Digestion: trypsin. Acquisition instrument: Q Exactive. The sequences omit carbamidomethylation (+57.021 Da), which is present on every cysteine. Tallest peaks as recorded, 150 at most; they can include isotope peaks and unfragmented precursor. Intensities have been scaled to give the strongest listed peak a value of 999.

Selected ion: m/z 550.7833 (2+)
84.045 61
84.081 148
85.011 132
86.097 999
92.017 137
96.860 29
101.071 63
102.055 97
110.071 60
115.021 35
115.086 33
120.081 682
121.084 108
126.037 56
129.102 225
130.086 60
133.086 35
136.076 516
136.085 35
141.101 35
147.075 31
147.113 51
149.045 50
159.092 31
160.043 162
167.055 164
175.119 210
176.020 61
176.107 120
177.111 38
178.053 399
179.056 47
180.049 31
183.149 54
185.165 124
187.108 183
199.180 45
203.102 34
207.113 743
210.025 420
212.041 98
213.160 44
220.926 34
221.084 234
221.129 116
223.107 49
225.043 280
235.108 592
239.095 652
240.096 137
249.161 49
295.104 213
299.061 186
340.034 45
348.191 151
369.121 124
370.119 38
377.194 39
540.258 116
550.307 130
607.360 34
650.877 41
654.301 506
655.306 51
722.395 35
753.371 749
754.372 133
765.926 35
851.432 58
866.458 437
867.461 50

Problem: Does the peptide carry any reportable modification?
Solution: No reportable modification.

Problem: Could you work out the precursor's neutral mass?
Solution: Multiplying (m/z − 1.00728) by 2 gives a neutral mass of 1099.552 Da.

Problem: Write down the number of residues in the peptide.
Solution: The peptide has 9 residues.

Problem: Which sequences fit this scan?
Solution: AYIVNYMAR 0.99

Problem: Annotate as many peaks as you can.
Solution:
- 86.10: imm L/I
- 136.08: imm Y
- 175.12: y1
- 185.17: internal IV-CO
- 207.11: a2
- 213.16: internal IV
- 235.11: b2
- 348.19: b3
- 377.19: y3
- 540.26: y4
- 654.30: y5
- 655.31: y5 M+1
- 753.37: y6
- 754.37: y6 M+1
- 866.46: y7
- 867.46: y7 M+1

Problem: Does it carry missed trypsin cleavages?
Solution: Missed sites: 0.

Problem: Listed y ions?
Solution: y1, y3, y4, y5, y6 and y7.